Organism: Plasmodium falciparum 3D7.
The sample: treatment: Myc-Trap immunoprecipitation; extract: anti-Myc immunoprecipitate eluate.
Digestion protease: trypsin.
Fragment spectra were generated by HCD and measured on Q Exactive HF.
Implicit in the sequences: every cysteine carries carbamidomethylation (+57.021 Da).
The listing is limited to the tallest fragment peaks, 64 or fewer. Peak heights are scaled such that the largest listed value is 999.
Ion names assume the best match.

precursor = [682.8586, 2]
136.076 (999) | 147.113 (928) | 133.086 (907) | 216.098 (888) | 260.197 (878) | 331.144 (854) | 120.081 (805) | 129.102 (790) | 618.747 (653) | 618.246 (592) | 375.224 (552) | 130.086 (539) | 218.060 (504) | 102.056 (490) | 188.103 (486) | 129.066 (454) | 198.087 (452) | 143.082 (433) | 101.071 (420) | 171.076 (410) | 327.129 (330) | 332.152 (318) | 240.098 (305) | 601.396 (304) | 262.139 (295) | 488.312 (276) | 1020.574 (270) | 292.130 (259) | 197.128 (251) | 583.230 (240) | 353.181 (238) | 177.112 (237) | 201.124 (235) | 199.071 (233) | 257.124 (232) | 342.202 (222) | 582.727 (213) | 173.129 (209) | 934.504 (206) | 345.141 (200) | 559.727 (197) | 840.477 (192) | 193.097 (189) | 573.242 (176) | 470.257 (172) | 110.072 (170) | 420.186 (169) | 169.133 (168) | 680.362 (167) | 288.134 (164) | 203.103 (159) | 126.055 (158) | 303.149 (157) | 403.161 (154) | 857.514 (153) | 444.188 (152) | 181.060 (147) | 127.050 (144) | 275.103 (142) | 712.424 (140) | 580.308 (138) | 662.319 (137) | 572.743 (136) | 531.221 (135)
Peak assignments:
- 147.113: y1
- 260.197: y2
- 375.224: y3
- 488.312: y4
- 601.396: y5
- 857.514: y7
- 1020.574: y8
- 216.098: b2
- 345.141: b3
- 129.102: y1-H2O
- 130.086: y1-NH3
- 712.424: y6-NH3
- 840.477: y7-NH3
- 198.087: b2-H2O
- 199.071: b2-NH3
- 327.129: b3-H2O
- 188.103: a2
- 342.202: internal-LLD
- 420.186: internal-YQQ
- 101.071: imm(Q)
- 102.056: imm(E)
- 136.076: imm(Y)
Proposed peptide: NTEYQQLLDIK
Estimated probability: 0.99
Modifications: none
Precursor error: +3.1 ppm
Share of listed intensity explained: 45%
Taxon: Homo sapiens
Neutral mass: 1363.703 Da
Specificity: one end was not made by the enzyme
Stretches of unproven order: N1-T2